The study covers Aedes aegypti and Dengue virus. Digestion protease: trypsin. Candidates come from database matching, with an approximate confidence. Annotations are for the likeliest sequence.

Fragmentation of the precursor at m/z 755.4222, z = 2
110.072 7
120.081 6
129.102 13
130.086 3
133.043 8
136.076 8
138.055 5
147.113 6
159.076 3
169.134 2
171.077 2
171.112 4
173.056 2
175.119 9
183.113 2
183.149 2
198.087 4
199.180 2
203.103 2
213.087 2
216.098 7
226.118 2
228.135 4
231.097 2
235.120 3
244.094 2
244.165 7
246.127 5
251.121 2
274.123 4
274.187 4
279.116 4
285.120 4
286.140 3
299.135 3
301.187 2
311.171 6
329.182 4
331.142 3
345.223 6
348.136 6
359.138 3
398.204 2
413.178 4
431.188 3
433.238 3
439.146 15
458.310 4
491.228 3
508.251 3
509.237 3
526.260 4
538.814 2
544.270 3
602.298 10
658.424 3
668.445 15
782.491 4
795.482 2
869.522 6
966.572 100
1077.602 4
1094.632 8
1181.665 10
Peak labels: 159.076 [int(GT)]; 171.112 [b2+]; 175.119 [y1+]; 198.087 [int(SQ-H2O)]; 216.098 [int(SQ)]; 226.118 [int(QP)]; 228.135 [b3+]; 274.187 [y2+]; 299.135 [int(PSN)]; 301.187 [a4+]; 311.171 [b4-H2O+]; 329.182 [b4+]; 345.223 [y3+]; 398.204 [b5-H2O+]; 458.310 [y4+]; 526.260 [b6-H2O+]; 538.814 [y10-H2O++]; 544.270 [b6+]; 668.445 [y6+]; 782.491 [y7+]; 869.522 [y8+]; 966.572 [y9+]; 1077.602 [y10-NH3+]; 1094.632 [y10+]; 1181.665 [y11+]
Rank 1: IGGTSQPSNPLLAVR [99%]
Formula: C65H112N20O21
Precursor error: -0.8 ppm
Explained intensity: 56%
Bonds covered: 12 of 14
Observed mass: 1508.830 Da